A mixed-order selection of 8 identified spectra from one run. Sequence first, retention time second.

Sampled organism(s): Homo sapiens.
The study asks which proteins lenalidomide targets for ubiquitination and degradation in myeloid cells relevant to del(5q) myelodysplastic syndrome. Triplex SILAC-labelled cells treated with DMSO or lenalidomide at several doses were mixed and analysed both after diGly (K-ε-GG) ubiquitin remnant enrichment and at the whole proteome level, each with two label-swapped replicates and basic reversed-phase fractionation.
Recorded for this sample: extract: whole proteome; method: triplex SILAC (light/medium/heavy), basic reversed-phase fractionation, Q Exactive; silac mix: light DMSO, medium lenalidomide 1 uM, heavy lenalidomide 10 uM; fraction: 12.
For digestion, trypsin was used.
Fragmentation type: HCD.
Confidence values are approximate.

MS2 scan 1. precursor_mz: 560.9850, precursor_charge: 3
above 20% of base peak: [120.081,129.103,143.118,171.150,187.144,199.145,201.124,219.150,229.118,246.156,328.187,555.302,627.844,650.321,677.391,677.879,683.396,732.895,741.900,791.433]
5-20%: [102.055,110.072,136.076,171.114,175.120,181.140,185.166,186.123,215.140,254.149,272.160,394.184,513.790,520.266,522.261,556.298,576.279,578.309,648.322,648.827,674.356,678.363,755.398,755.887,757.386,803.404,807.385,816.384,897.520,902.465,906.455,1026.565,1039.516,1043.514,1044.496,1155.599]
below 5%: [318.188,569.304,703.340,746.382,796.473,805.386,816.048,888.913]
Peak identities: y1 +R at 175.120; y5 at 555.302; y6 +K at 683.396; y7 +I at 796.473; y8 +T at 897.520; y9 +E at 1026.565; y9(2+) at 513.790; y10 +E at 1155.599; y10(2+) at 578.309; y11(2+) +V at 627.844; y13(2+) +EV at 741.900; y14(2+) +V at 791.433; b2 +VV at 199.145; b3 +E at 328.187; y10-18(2+) at 569.304; y13-18(2+) at 732.895; a2 at 171.150; internal-KG at 186.123; internal-TI-28 at 187.144; internal-VE-28 at 201.124; internal-TI at 215.140; internal-VE at 229.118; immonium E at 102.055; immonium H at 110.072
Plausible peptides:
  VVEVVEETIKGHSVR (prob. 0.99)
Eluted at 44.9 min

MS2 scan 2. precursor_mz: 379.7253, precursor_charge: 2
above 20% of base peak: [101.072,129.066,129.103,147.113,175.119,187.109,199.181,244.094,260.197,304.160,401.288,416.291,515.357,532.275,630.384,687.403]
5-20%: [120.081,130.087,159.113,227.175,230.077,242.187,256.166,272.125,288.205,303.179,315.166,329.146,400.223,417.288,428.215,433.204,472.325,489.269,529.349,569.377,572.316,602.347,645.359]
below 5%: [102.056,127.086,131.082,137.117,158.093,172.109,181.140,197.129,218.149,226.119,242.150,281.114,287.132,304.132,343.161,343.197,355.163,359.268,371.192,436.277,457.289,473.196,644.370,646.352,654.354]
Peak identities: y1 +K at 147.113; y2 +L at 260.197; y3 +V at 359.268; y4 +G at 416.291; y5 +V at 515.357; y6 +D at 630.384; y7 +G at 687.403; b2 +AG at 129.066; b3 +D at 244.094; b4 +V at 343.161; y1-18 at 129.103; y1-17 at 130.087; y2-18 at 242.187; a2 at 101.072; a4 at 315.166; internal-VGV at 256.166; internal-GDV at 272.125; internal-GDVG at 329.146; internal-DVGV at 371.192
Plausible peptides:
  AGDVGVLK (prob. 0.99)
Eluted at 26.0 min

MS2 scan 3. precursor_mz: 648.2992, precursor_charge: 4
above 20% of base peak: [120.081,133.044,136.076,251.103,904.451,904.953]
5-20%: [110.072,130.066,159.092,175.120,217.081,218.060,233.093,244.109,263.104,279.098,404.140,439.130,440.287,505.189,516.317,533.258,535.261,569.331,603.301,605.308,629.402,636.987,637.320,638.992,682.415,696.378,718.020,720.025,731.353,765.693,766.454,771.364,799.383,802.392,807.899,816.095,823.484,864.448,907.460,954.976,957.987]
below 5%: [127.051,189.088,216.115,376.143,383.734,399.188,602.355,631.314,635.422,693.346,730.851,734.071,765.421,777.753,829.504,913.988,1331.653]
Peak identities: y1 +R at 175.120; y4 +EIV at 516.317; y5 +L at 629.402; y6 +H at 766.454; y6(2+) at 383.734; y7 +G at 823.484; y11 at 1331.653; y12(2+) +E at 730.851; y13(2+) +H at 799.383; y13(3+) at 533.258; y15(2+) +PL at 904.451; y15(3+) at 603.301; y16(2+) +T at 954.976; y16(3+) at 636.987; y18(3+) +GW at 718.020; y19(3+) +C(+57.02) at 771.364; b2 +DY at 279.098; b3 +C(+57.02) at 439.130; a2 at 251.103; internal-GW-28 at 216.115; internal-C(+57.02)G at 218.060; internal-GW at 244.109; internal-C(+57.02)GW at 404.140; internal-C(+57.02)GWT at 505.189; immonium H at 110.072; immonium C(cam) at 133.044; immonium Y at 136.076; immonium W at 159.092; y16(3+) isotope at 637.320; y12(2+) isotope at 731.353; y15(2+) isotope at 904.953
Plausible peptides:
  DYC(+57.02)GWTPLHEAC(+57.02)NYGHLEIVR (prob. 0.99)
Eluted at 68.6 min

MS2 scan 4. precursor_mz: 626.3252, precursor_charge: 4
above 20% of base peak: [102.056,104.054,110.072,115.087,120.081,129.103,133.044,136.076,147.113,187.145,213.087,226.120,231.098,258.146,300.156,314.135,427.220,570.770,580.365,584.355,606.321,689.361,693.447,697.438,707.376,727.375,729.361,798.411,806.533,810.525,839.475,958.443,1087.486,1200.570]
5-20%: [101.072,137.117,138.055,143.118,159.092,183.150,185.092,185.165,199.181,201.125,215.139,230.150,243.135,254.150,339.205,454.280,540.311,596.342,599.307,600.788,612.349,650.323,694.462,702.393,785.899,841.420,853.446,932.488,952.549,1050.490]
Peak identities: y1 +K at 147.113; y4 +HGL at 454.280; y6 +SA at 612.349; y7 +D at 727.375; y8 +A at 798.411; y9 +C(+57.02) at 958.443; y10 +E at 1087.486; y11 +I at 1200.570; y11(2+) at 600.788; y12(2+) +V at 650.323; y14(2+) +SA at 729.361; y15(2+) +L at 785.899; y17(3+) +PQ at 599.307; b2 +TK at 230.150; b7 at 707.376; b9 +PQ at 932.488; y1-18 at 129.103; y16-17(2+) at 841.420; b7-18 at 689.361; internal-TGV at 258.146; internal-PQL at 339.205; internal-PQLSAV at 596.342; immonium Q at 101.072; immonium E at 102.056; immonium H at 110.072; immonium C(cam) at 133.044; immonium Y at 136.076
Plausible peptides:
  TKTGVGYPQLSAVIEC(+57.02)ADSAHGLK (prob. 0.99)
Eluted at 67.3 min

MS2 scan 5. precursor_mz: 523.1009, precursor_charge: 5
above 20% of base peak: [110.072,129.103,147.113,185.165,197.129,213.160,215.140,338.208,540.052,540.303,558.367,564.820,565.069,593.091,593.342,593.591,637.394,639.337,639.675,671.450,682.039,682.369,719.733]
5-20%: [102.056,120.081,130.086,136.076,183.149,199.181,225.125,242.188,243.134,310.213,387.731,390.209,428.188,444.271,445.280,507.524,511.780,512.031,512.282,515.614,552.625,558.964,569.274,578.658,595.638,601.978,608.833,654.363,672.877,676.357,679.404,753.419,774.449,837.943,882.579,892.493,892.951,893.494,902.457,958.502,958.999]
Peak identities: y1 +K at 147.113; y5 at 637.394; y6 +H at 774.449; y6(2+) at 387.731; y7(2+) +L at 444.271; y10(2+) +EAE at 608.833; y11(2+) +K at 672.877; y13(3+) +AE at 515.614; y16(2+) +LEE at 958.502; y16(3+) at 639.337; y17(3+) +K at 682.039; y18(3+) +L at 719.733; b2 +EL at 243.134; y1-18 at 129.103; y1-17 at 130.086; y2-18 at 242.188; y15-18(2+) at 892.951; b2-18 at 225.125; b3-18 at 338.208; a1 at 102.056; a2 at 215.140; immonium H at 110.072; immonium Y at 136.076; y16(3+) isotope at 639.675; y17(3+) isotope at 682.369; y16(2+) isotope at 958.999
Plausible peptides:
  ELLVLKLEEAEKEAELHLTYLK (prob. 0.99)
Eluted at 90.8 min

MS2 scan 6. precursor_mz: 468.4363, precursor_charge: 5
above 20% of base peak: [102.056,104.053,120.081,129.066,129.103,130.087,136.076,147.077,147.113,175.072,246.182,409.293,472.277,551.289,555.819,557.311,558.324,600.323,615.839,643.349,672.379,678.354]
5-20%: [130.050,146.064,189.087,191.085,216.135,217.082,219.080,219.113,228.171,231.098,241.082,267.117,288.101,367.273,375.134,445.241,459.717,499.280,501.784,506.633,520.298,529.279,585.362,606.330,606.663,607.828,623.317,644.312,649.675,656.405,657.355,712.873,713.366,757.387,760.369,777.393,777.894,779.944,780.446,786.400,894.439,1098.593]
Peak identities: y1 +K at 147.113; y2 +V at 246.182; y7(2+) at 445.241; y8(2+) +L at 501.784; y9(2+) +L at 558.324; y10(2+) +D at 615.839; y11(2+) +I at 672.379; y13(2+) +SK at 779.944; y13(3+) at 520.298; y15(3+) +EE at 606.330; y17(3+) +SE at 678.354; b2 +MS at 219.080; y1-18 at 129.103; y1-17 at 130.087; y2-18 at 228.171; b3-18 at 288.101; b4-18 at 375.134; a2 at 191.085; immonium E at 102.056; immonium M at 104.053; y15(3+) isotope at 606.663; y13(2+) isotope at 780.446
Plausible peptides:
  MSSSEEESKIDLLDRKEDVK (prob. 0.99)
Eluted at 39.8 min

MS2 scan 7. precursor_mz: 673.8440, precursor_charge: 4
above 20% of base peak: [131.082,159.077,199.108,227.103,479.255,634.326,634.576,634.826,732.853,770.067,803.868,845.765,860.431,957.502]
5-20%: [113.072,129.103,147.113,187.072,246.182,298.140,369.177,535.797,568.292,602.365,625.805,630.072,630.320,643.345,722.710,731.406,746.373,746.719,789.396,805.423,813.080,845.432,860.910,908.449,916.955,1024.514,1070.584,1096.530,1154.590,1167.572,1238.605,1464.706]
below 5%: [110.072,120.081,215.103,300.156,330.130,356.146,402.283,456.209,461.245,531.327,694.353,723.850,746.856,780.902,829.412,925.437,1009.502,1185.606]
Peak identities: y1 +K at 147.113; y2 +V at 246.182; y3 +R at 402.283; y4 +E at 531.327; y5 +A at 602.365; y6 +E at 731.406; y8 +PE at 957.502; y8(2+) at 479.255; y9 +L at 1070.584; y9(2+) at 535.797; y10 +D at 1185.606; y14(2+) at 805.423; y19(3+) at 722.710; y21(2+) +AA at 1154.590; y21(3+) at 770.067; y22(3+) +E at 813.080; y23(3+) +P at 845.432; b2 +AS at 159.077; b5 +PEA at 456.209; b18(2+) at 916.955; y1-18 at 129.103; y11-17(2+) at 634.326; b18-17(2+) at 908.449; a2 at 131.082; internal-TP at 199.108; internal-DV at 215.103; internal-PE at 227.103; internal-PEA at 298.140; internal-DVD at 330.130; internal-PEE at 356.146; internal-PEAA at 369.177; internal-PRDPID at 694.353; y11-17(2+) isotope at 634.826; y23(3+) isotope at 845.765
Plausible peptides:
  ASPEAASTPRDPIDVDLPEEAERVK (prob. 0.99)
Eluted at 57.3 min

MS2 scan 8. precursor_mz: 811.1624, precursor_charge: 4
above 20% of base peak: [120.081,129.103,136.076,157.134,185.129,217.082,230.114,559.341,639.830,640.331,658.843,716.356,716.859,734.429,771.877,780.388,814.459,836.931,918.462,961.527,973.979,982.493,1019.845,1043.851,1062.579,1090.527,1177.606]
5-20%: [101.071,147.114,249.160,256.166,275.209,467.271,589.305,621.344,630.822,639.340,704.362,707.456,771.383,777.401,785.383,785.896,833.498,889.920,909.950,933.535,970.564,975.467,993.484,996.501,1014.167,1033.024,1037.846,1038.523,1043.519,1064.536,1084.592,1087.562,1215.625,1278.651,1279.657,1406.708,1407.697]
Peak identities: y1 +K at 147.114; y2 +K at 275.209; y5 +SC(+57.02)V at 621.344; y6 +L at 734.429; y7 +V at 833.498; y8 +H at 970.564; y9 +N at 1084.592; y10 +M at 1215.625; y11(2+) +T at 658.843; y12(2+) +D at 716.356; y13(2+) +Q at 780.388; y14(2+) +L at 836.931; y15(2+) +Y at 918.462; y16(2+) +Q at 982.493; y17(2+) +T at 1033.024; y18(2+) +D at 1090.527; y26(3+) at 1019.845; y27(3+) +A at 1043.519; b2 +LA at 185.129; b3 +A at 256.166; b5 +FR at 559.341; b8 +PSA at 814.459; b9 +F at 961.527; b10 +T at 1062.579; b11 +D at 1177.606; b11(2+) at 589.305; b12 +T at 1278.651; b12(2+) at 639.830; b13 +Q at 1406.708; b14(2+) +Y at 785.383; y1-18 at 129.103; y13-18(2+) at 771.383; y13-17(2+) at 771.877; y15-17(2+) at 909.950; y16-17(2+) at 973.979; b12-18(2+) at 630.822; a2 at 157.134; a9 at 933.535; internal-TD at 217.082; internal-TQ at 230.114; immonium Q at 101.071; immonium F at 120.081; immonium Y at 136.076; b12(2+) isotope at 640.331; y12(2+) isotope at 716.859; y27(3+) isotope at 1043.851; b12 isotope at 1279.657
Plausible peptides:
  LAAFRPSAFTDTQYLQDTMNHVLSC(+57.02)VKK (prob. 0.99)
Eluted at 86.9 min